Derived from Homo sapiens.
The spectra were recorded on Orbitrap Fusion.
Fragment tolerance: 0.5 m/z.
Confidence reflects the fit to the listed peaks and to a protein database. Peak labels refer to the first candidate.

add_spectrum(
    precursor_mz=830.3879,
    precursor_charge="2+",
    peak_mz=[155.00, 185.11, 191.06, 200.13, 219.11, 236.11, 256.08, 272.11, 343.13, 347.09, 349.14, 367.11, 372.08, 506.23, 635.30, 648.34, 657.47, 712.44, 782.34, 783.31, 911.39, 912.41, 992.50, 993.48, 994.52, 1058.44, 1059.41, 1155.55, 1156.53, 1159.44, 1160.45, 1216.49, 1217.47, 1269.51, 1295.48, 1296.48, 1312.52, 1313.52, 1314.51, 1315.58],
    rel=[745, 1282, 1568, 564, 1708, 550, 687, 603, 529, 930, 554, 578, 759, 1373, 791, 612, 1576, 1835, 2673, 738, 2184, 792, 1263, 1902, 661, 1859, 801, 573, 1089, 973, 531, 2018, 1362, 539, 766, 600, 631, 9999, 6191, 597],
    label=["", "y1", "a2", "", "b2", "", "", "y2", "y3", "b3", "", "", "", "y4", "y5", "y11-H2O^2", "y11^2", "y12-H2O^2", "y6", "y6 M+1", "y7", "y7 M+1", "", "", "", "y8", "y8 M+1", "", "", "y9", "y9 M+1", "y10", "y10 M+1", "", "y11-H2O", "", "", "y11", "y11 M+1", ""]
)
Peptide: FAQPGTFEFEYASR[Label:13C(6)15N(4)] - very strong
Mods: a heavy SILAC label on R14
Explained intensity: 78%
From protein: Paraspeckle component 1 (PSPC1, Q8WXF1)
Measured neutral mass: 1658.761 Da
Order not shown by the fragments: F1-A2